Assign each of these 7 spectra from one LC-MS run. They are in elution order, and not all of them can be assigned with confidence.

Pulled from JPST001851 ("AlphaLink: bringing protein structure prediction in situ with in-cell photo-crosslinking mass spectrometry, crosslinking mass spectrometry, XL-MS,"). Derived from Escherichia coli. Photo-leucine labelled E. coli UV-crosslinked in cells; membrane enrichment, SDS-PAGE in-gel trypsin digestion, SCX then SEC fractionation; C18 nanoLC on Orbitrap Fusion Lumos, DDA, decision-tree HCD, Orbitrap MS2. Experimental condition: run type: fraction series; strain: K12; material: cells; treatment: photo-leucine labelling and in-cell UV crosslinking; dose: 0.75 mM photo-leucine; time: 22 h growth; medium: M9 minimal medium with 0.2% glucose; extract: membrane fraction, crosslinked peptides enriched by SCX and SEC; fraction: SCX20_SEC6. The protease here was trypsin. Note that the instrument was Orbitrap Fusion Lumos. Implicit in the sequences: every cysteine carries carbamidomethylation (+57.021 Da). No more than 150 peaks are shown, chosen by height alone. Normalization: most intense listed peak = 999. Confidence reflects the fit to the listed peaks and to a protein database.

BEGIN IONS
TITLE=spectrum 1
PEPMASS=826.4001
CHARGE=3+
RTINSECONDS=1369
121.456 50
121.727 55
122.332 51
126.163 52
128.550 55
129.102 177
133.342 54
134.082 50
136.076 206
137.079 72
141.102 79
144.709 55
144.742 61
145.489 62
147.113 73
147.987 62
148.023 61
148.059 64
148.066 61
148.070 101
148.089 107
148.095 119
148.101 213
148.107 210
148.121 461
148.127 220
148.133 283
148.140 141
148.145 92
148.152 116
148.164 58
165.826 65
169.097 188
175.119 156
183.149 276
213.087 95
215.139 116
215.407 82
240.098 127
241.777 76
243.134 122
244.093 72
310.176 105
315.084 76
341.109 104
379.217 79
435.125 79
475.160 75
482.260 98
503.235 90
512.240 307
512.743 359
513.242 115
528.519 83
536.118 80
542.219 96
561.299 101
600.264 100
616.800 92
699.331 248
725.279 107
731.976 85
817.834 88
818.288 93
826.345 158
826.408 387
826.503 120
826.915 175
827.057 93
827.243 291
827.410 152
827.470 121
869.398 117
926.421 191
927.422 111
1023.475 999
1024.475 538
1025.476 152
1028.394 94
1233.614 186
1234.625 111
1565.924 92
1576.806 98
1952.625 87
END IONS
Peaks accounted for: 147.113 (y1 +K) | 310.176 (y2 +Y) | 482.260 (y4 +TA) | 869.398 (y8) | 926.421 (y9 +G) | 1023.475 (y10 +P) | 512.240 (y10++) | 1233.614 (y12 +PI) | 243.134 (b2 +IE) | 600.264 (b5 +QDN) | 699.331 (b6 +V) | 129.102 (y1-H2O) | 503.235 (y10-H2O++) | 215.139 (a2) | 542.219 (int(PGSNGE)) | 136.076 (imm. Y) | 512.743 (y10++ isotope) | 513.242 (y10++ 2nd isotope) | 927.422 (y9 isotope) | 1024.475 (y10 isotope) | 1025.476 (y10 2nd isotope) | 1234.625 (y12 isotope)
Shortlist:
#1 IEQDNVAQSTGTPIPGSNGETAYK | 0.90
Monoisotopic mass: 2476.1718 Da
Explained intensity: 39%
Protein match: Hydroxamate siderophore receptor FhuE (fhuE, P16869)
Protein's organism: Escherichia coli
Order not fixed by the main ion series: I1-E2, Q3-N5, A7-T12, P13-I14, S17-E20, T21-A22

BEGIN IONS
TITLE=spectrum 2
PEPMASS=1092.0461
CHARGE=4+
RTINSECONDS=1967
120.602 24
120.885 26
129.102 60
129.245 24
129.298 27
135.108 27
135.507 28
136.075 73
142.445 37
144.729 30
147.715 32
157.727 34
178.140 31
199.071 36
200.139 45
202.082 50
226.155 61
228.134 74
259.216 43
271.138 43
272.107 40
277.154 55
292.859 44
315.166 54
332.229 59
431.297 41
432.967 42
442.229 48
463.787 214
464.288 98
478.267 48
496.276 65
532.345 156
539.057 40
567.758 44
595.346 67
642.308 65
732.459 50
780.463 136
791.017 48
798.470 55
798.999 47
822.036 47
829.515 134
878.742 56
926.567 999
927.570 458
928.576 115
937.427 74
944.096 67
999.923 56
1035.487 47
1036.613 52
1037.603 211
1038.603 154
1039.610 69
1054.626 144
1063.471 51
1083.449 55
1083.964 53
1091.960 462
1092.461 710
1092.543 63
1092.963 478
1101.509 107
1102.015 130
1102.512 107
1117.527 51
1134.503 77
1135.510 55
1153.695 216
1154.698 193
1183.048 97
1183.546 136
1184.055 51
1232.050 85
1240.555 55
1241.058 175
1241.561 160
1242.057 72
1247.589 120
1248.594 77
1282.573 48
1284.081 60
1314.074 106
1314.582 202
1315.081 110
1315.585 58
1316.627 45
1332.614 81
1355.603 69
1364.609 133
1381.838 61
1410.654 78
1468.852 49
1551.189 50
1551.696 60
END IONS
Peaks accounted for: 332.229 (y3 +GKK) | 431.297 (y4 +V) | 532.345 (y5 +T) | 732.459 (y7 +TV) | 829.515 (y8 +P) | 926.567 (y9 +P) | 463.787 (y9++) | 1054.626 (y10 +Q) | 1153.695 (y11 +V) | 226.155 (b2 +KP) | 442.229 (b4 +TD) | 642.308 (b6 +AE) | 1063.471 (b10) | 1134.503 (b11 +A) | 567.758 (b11++) | 1247.589 (b12 +I) | 1410.654 (b13 +Y) | 1101.509 (b20++) | 1183.048 (b21++ +Y) | 1240.555 (b22++ +D) | 1314.074 (b23++ +M[+15.9949]) | 129.102 (y1-H2O) | 1036.613 (y10-H2O) | 1037.603 (y10-NH3) | 1035.487 (b19-H2O++) | 1232.050 (b22-NH3++) | 200.139 (int(NI-CO)) | 202.082 (int(SN)) | 228.134 (int(NI)) | 277.154 (int(IY)) | 315.166 (int(SNI)) | 496.276 (int(PPTVT)) | 595.346 (int(PPTVTV)) | 136.075 (imm. Y) | 464.288 (y9++ isotope) | 927.570 (y9 isotope) | 928.576 (y9 2nd isotope) | 1038.603 (y10-NH3 isotope) | 1039.610 (y10-NH3 2nd isotope) | 1102.015 (b20++ isotope) | 1102.512 (b20++ 2nd isotope) | 1135.510 (b11 isotope) | 1154.698 (y11 isotope) | 1183.546 (b21++ isotope) | 1184.055 (b21++ 2nd isotope) | 1248.594 (b12 isotope) | 1314.582 (b23++ isotope) | 1315.081 (b23++ 2nd isotope) | 1315.585 (b23++ 3rd isotope)
Shortlist:
#1 KPTDAESYGNAIYIANHQNNYDM[+15.9949]VTASNIVQPPTVTVGKK | 0.90
Monoisotopic mass: 4364.1383 Da
Explained intensity: 58%
Protein match: 1-acyl-sn-glycerol-3-phosphate acyltransferase (plsC, P26647)
Protein's organism: Escherichia coli
Order not fixed by the main ion series: K1-P2, T3-D4, A5-E6, S7-N10, I14-N20, V24-I29, T34-V35, G38-K40

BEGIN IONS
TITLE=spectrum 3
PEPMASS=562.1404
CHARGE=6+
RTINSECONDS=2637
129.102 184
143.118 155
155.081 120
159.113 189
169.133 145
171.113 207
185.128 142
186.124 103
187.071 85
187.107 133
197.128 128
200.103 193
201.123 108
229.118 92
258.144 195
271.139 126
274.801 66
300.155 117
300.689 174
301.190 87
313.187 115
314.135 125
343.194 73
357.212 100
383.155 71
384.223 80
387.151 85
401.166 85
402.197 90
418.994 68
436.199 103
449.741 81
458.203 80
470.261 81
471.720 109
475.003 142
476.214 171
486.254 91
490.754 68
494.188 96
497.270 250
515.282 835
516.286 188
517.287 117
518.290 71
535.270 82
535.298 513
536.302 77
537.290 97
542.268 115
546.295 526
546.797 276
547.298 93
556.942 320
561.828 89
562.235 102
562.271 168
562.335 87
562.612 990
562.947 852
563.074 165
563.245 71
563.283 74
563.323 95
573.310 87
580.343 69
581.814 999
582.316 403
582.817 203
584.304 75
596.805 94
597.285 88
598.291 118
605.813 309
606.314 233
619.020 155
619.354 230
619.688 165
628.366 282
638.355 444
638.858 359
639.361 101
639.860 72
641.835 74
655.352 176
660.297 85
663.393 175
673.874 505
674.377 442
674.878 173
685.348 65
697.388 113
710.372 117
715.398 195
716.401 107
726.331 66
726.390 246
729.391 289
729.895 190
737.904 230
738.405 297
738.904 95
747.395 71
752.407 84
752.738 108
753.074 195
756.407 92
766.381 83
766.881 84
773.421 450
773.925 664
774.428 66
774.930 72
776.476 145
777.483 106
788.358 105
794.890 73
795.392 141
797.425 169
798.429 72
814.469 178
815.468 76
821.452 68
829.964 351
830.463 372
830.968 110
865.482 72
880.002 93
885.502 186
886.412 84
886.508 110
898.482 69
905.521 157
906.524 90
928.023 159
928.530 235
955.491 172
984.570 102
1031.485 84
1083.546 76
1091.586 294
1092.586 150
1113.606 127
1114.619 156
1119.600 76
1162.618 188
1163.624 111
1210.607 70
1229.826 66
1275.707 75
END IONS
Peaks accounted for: 535.298 (y5) | 663.393 (y6 +K) | 776.476 (y7 +I) | 905.521 (y8 +E) | 1091.586 (y10 +GE) | 546.295 (y10++) | 1162.618 (y11 +A) | 581.814 (y11++) | 1275.707 (y12 +L) | 638.355 (y12++) | 673.874 (y13++ +A) | 737.904 (y14++ +Q) | 773.421 (y15++ +A) | 829.964 (y16++ +I) | 928.023 (y18++ +PV) | 619.020 (y18+++) | 752.407 (y22+++) | 186.124 (b2 +GK) | 402.197 (b4 +TD) | 515.282 (b5 +L) | 258.144 (b5++) | 628.366 (b6 +I) | 715.398 (b7 +S) | 814.469 (b8 +V) | 885.502 (b9 +A) | 984.570 (b10 +V) | 1113.606 (b11 +E) | 129.102 (y1-H2O) | 537.290 (y10-H2O++) | 729.391 (y14-NH3++) | 821.452 (y16-NH3++) | 1119.600 (y22-NH3++) | 497.270 (b5-H2O) | 697.388 (b7-H2O) | 143.118 (int(VA-CO)) | 155.081 (int(PG)) | 159.113 (int(SV-CO)) | 169.133 (int(PV-CO)) | 171.113 (int(VA)) | 185.128 (int(IA)) | 187.071 (int(GE)) | 187.107 (int(SV)) | 197.128 (int(PV)) | 200.103 (int(AQ)) | 201.123 (int(IS)) | 229.118 (int(DL)) | 271.139 (int(AQA)) | 300.155 (int(AVE)) | 313.187 (int(IAQ)) | 314.135 (int(PTD)) | 357.212 (int(SVAV)) | 384.223 (int(IAQA)) | 387.151 (int(AGEE)) | 401.166 (int(PTDS)) | 580.343 (int(PVIAQA)) | 597.285 (int(PTDSPV)) | 516.286 (b5 isotope) | 517.287 (b5 2nd isotope) | 518.290 (b5 3rd isotope) | 536.302 (y5 isotope) | 546.797 (y10++ isotope) | 547.298 (y10++ 2nd isotope) | 582.316 (y11++ isotope) | 582.817 (y11++ 2nd isotope) | 619.354 (y18+++ isotope) | 619.688 (y18+++ 2nd isotope) | 638.858 (y12++ isotope) | 639.361 (y12++ 2nd isotope) | 639.860 (y12++ 3rd isotope) | 674.377 (y13++ isotope) | 674.878 (y13++ 2nd isotope) | 716.401 (b7 isotope) | 729.895 (y14-NH3++ isotope) | 738.405 (y14++ isotope) | 738.904 (y14++ 2nd isotope) | 752.738 (y22+++ isotope) | 753.074 (y22+++ 2nd isotope) | 773.925 (y15++ isotope) | 774.428 (y15++ 2nd isotope) | 774.930 (y15++ 3rd isotope) | 777.483 (y7 isotope) | 815.468 (b8 isotope) | 830.463 (y16++ isotope) | 830.968 (y16++ 2nd isotope) | 886.508 (b9 isotope) | 906.524 (y8 isotope) | 928.530 (y18++ isotope) | 1092.586 (y10 isotope) | 1114.619 (b11 isotope) | 1163.624 (y11 isotope)
Shortlist:
#1 GKTDLISVAVEPTDSPVIAQALAGEEIKPGPHK | 0.99
Monoisotopic mass: 3366.8035 Da
Explained intensity: 68%
Protein match: Cysteine synthase A (cysK, P0ABK6)
Protein's organism: Escherichia coli
Order not fixed by the main ion series: G1-K2, T3-D4, P12-S15, P16-V17, G24-E25, P29-K33

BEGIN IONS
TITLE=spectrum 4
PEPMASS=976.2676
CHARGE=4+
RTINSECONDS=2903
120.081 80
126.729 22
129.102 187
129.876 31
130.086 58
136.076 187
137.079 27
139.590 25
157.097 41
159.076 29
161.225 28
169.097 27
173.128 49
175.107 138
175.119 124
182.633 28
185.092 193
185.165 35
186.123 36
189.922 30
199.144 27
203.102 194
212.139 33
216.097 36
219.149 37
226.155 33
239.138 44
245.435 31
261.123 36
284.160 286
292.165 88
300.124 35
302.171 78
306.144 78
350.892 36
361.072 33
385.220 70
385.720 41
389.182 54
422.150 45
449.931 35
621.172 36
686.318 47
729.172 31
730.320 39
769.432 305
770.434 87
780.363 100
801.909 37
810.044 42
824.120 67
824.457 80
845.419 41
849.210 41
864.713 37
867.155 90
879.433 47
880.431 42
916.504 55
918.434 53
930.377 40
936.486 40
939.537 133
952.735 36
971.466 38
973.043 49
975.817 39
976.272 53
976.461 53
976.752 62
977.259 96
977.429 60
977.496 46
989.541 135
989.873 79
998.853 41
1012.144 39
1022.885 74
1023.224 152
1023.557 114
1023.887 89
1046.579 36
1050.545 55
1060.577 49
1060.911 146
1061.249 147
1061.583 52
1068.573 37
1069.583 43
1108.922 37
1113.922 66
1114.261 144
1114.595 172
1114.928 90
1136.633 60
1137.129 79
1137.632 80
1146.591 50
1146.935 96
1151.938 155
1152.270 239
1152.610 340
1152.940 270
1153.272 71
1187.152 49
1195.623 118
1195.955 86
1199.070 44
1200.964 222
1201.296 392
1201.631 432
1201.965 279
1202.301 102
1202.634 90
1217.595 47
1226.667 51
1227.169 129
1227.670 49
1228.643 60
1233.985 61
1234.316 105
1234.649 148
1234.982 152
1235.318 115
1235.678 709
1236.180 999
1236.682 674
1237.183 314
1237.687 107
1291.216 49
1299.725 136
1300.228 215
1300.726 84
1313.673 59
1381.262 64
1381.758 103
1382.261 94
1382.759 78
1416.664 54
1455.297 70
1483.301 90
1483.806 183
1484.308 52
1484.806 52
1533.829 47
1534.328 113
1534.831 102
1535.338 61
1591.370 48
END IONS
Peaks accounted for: 175.119 (y1 +R) | 769.432 (y7) | 385.220 (y7++) | 939.537 (y9 +GL) | 1068.573 (y10 +E) | 1136.633 (y21++) | 1187.152 (y22++ +T) | 1235.678 (y23++ +P) | 824.120 (y23+++) | 1299.725 (y24++ +K) | 1381.262 (y25++ +Y) | 1483.301 (y27++ +GF) | 1533.829 (y28++ +T) | 1022.885 (y28+++) | 1060.577 (y29+++ +L) | 1113.922 (y30+++ +C) | 1151.938 (y31+++ +N) | 1200.964 (y32+++ +F) | 1233.985 (y33+++ +V) | 203.102 (b2 +TT) | 302.171 (b3 +V) | 1228.643 (b22++) | 1226.667 (y23-H2O++) | 1227.169 (y23-NH3++) | 1291.216 (y24-NH3++) | 185.092 (b2-H2O) | 284.160 (b3-H2O) | 971.466 (b18-NH3++) | 175.107 (a2) | 159.076 (int(TG)) | 216.097 (int(TGG)) | 226.155 (int(KP)) | 292.165 (int(YK)) | 306.144 (int(TGF)) | 422.150 (int(FNC)) | 120.081 (imm. F) | 136.076 (imm. Y) | 137.079 (imm. Y isotope) | 385.720 (y7++ isotope) | 770.434 (y7 isotope) | 824.457 (y23+++ isotope) | 1023.224 (y28+++ isotope) | 1023.557 (y28+++ 2nd isotope) | 1023.887 (y28+++ 3rd isotope) | 1060.911 (y29+++ isotope) | 1061.249 (y29+++ 2nd isotope) | 1061.583 (y29+++ 3rd isotope) | 1069.583 (y10 isotope) | 1114.261 (y30+++ isotope) | 1114.595 (y30+++ 2nd isotope) | 1114.928 (y30+++ 3rd isotope) | 1137.129 (y21++ isotope) | 1137.632 (y21++ 2nd isotope) | 1152.270 (y31+++ isotope) | 1152.610 (y31+++ 2nd isotope) | 1152.940 (y31+++ 3rd isotope) | 1201.296 (y32+++ isotope) | 1201.631 (y32+++ 2nd isotope) | 1201.965 (y32+++ 3rd isotope) | 1227.670 (y23-NH3++ isotope) | 1234.316 (y33+++ isotope) | 1234.649 (y33+++ 2nd isotope) | 1234.982 (y33+++ 3rd isotope) | 1236.180 (y23++ isotope) | 1236.682 (y23++ 2nd isotope) | 1237.183 (y23++ 3rd isotope) | 1300.228 (y24++ isotope) | 1300.726 (y24++ 2nd isotope) | 1381.758 (y25++ isotope) | 1382.261 (y25++ 2nd isotope) | 1382.759 (y25++ 3rd isotope) | 1483.806 (y27++ isotope) | 1484.308 (y27++ 2nd isotope) | 1484.806 (y27++ 3rd isotope) | 1534.328 (y28++ isotope) | 1534.831 (y28++ 2nd isotope) | 1535.338 (y28++ 3rd isotope)
Shortlist:
#1 TTVFNCLTGFYKPTGGTILLRDQHLEGLPGQQIAR | 0.99
Monoisotopic mass: 3901.0309 Da
Explained intensity: 75%
Protein match: High-affinity branched-chain amino acid transport ATP-binding protein LivG (livG, P0A9S8)
Protein's organism: Escherichia coli
Order not fixed by the main ion series: G9-F10, G15-D22, Q23-L25, G27-L28, P29-A34

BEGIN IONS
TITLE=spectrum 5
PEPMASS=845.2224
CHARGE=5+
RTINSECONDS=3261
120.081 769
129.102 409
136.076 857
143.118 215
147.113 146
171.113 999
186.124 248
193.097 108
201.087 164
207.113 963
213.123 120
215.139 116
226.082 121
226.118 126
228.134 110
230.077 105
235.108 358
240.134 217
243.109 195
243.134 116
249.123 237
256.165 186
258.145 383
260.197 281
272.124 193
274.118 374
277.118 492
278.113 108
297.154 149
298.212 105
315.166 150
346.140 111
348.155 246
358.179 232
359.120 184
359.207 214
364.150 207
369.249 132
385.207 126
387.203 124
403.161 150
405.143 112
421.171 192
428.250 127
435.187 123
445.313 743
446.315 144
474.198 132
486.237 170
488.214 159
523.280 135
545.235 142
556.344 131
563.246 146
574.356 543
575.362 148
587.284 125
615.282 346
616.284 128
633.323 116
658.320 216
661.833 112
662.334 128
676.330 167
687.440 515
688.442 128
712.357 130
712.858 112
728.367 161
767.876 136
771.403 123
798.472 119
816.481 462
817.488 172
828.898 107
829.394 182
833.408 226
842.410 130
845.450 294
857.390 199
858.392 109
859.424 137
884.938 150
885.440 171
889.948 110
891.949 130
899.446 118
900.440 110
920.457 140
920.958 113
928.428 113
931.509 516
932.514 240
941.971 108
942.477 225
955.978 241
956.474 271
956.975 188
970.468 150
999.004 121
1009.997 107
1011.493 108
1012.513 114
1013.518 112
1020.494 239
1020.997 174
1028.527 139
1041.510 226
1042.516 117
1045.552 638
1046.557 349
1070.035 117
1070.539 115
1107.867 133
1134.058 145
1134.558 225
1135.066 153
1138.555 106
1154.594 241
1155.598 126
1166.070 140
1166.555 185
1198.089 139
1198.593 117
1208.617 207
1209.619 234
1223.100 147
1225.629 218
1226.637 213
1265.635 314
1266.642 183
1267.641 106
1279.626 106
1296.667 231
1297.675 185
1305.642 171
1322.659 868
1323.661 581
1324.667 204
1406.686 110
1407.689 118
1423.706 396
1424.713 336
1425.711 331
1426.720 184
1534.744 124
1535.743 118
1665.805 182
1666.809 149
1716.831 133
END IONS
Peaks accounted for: 147.113 (y1 +K) | 260.197 (y2 +L) | 445.313 (y4 +GK) | 574.356 (y5 +E) | 687.440 (y6 +I) | 816.481 (y7 +E) | 931.509 (y8 +D) | 1045.552 (y9 +N) | 523.280 (y9++) | 1208.617 (y10 +Y) | 1265.635 (y11 +G) | 633.323 (y11++) | 1322.659 (y12 +G) | 661.833 (y12++) | 1423.706 (y13 +T) | 712.357 (y13++) | 1665.805 (y15 +NQ) | 833.408 (y15++) | 889.948 (y16++ +I) | 171.113 (b2 +IG) | 258.145 (b3 +S) | 676.330 (b7) | 129.102 (y1-H2O) | 556.344 (y5-H2O) | 798.472 (y7-H2O) | 1028.527 (y9-NH3) | 1305.642 (y12-NH3) | 1406.686 (y13-NH3) | 1534.744 (y14-NH3) | 767.876 (y14-NH3++) | 240.134 (b3-H2O) | 387.203 (b4-H2O) | 587.284 (b6-H2O) | 658.320 (b7-H2O) | 771.403 (b8-H2O) | 143.118 (a2) | 186.124 (int(GK)) | 201.087 (int(EA)) | 207.113 (int(SF-CO)) | 215.139 (int(EI-CO)) | 228.134 (int(IN)) | 230.077 (int(ND)) | 235.108 (int(SF)) | 243.109 (int(NQ)) | 243.134 (int(EI)) | 249.123 (int(FE-CO)) | 256.165 (int(AAL)) | 272.124 (int(EAA)) | 277.118 (int(FE)) | 278.113 (int(YN)) | 297.154 (int(EGK-H2O)) | 298.212 (int(ALL)) | 315.166 (int(EGK)) | 346.140 (int(SFE-H2O)) | 348.155 (int(FEA)) | 358.179 (int(PLM[+15.9949])) | 359.120 (int(NDE)) | 364.150 (int(SFE)) | 369.249 (int(AALL)) | 385.207 (int(EAAL)) | 405.143 (int(M[+15.9949]QE)) | 421.171 (int(GSFE)) | 428.250 (int(IEGK)) | 435.187 (int(SFEA)) | 486.237 (int(PLM[+15.9949]Q)) | 615.282 (int(PLM[+15.9949]QE)) | 728.367 (int(PLM[+15.9949]QEI)) | 120.081 (imm. F) | 136.076 (imm. Y) | 446.315 (y4 isotope) | 575.362 (y5 isotope) | 616.284 (int(PLM[+15.9949]QE) isotope) | 662.334 (y12++ isotope) | 688.442 (y6 isotope) | 712.858 (y13++ isotope) | 817.488 (y7 isotope) | 932.514 (y8 isotope) | 1046.557 (y9 isotope) | 1209.619 (y10 isotope) | 1266.642 (y11 isotope) | 1267.641 (y11 2nd isotope) | 1323.661 (y12 isotope) | 1324.667 (y12 2nd isotope) | 1407.689 (y13-NH3 isotope) | 1424.713 (y13 isotope) | 1425.711 (y13 2nd isotope) | 1426.720 (y13 3rd isotope) | 1535.743 (y14-NH3 isotope) | 1666.809 (y15 isotope)
Shortlist:
#1 IGSFEAALLAYVDRDHAPLM[+15.9949]QEINQTGGYNDEIEGKLK | 0.90
Monoisotopic mass: 4221.0688 Da
Explained intensity: 70%
Protein match: ATP synthase subunit alpha (atpA, P0ABB2)
Protein's organism: Escherichia coli
Order not fixed by the main ion series: I1-G2, F4-A7, L8-E22, N24-Q25, G35-K36

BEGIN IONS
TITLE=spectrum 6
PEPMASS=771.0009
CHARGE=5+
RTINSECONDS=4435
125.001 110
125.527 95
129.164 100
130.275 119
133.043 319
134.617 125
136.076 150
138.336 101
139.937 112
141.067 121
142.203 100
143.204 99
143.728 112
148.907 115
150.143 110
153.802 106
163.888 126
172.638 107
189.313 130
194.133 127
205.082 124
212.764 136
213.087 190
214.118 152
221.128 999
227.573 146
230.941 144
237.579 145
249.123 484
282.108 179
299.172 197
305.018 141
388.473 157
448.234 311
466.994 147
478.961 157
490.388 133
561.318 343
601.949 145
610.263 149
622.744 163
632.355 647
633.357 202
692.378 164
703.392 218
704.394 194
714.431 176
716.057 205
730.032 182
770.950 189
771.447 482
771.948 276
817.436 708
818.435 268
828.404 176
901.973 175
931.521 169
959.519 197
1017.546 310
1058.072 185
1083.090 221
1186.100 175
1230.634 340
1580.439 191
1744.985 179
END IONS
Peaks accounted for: 448.234 (y3 +ICR) | 561.318 (y4 +L) | 632.355 (y5 +A) | 703.392 (y6 +A) | 817.436 (y7 +N) | 1017.546 (y9 +SI) | 249.123 (b2 +TF) | 221.128 (a2) | 299.172 (int(LGQ)) | 133.043 (imm. C(cam)) | 633.357 (y5 isotope) | 704.394 (y6 isotope) | 818.435 (y7 isotope)
Shortlist:
#1 TFVDQEFAQIKHVLHGISLLGQCPDSINAALICR | 0.60

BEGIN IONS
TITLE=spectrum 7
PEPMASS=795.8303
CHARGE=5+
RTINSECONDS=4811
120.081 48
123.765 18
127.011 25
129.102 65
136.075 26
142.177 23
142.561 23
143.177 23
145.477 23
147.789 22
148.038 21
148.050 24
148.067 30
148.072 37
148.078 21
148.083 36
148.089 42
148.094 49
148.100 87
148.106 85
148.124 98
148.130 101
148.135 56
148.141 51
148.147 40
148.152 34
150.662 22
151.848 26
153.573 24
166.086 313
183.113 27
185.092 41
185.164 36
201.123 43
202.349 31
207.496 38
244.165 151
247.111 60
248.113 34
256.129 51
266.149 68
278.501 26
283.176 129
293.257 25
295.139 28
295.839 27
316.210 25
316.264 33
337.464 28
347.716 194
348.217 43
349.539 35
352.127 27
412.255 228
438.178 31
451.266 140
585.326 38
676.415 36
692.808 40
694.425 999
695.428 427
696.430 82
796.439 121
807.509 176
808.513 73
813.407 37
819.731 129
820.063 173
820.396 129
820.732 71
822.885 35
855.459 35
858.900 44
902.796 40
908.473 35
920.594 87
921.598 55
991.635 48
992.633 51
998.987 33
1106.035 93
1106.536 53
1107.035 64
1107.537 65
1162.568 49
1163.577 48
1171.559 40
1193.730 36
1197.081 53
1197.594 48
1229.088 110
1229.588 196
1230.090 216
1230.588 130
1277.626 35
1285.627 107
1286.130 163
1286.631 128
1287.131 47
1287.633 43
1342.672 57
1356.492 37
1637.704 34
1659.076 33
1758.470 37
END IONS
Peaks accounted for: 244.165 (y2 +PK) | 412.255 (y4 +PA) | 694.425 (y7 +PGK) | 347.716 (y7++) | 807.509 (y8 +I) | 920.594 (y9 +L) | 991.635 (y10 +A) | 1193.730 (y12 +TT) | 247.111 (b2 +VM[+15.9949]) | 692.808 (b12++) | 822.885 (b14++ +LF) | 1229.088 (b22++) | 819.731 (b22+++) | 1285.627 (b23++ +I) | 129.102 (y1-H2O) | 183.113 (b2-CH4SO) | 1162.568 (b21-H2O++) | 201.123 (int(VT)) | 266.149 (int(PAP)) | 283.176 (int(PGK)) | 451.266 (int(PGKPA)) | 120.081 (imm. F) | 348.217 (y7++ isotope) | 695.428 (y7 isotope) | 696.430 (y7 2nd isotope) | 808.513 (y8 isotope) | 820.063 (b22+++ isotope) | 820.396 (b22+++ 2nd isotope) | 820.732 (b22+++ 3rd isotope) | 921.598 (y9 isotope) | 992.633 (y10 isotope) | 1229.588 (b22++ isotope) | 1230.090 (b22++ 2nd isotope) | 1230.588 (b22++ 3rd isotope) | 1286.130 (b23++ isotope) | 1286.631 (b23++ 2nd isotope) | 1287.131 (b23++ 3rd isotope)
Shortlist:
#1 VM[+15.9949]SDAFIKAEM[+15.9949]ELFAAQAKEVDIIVTTALIPGKPAPK | 0.90
Monoisotopic mass: 3974.1148 Da
Explained intensity: 62%
Protein match: NAD(P) transhydrogenase subunit alpha (pntA, P07001)
Protein's organism: Escherichia coli
Order not fixed by the main ion series: V1-M2, S3-E12, L13-F14, A15-D22, I24-V25, P31-K33, P34-A35, P36-K37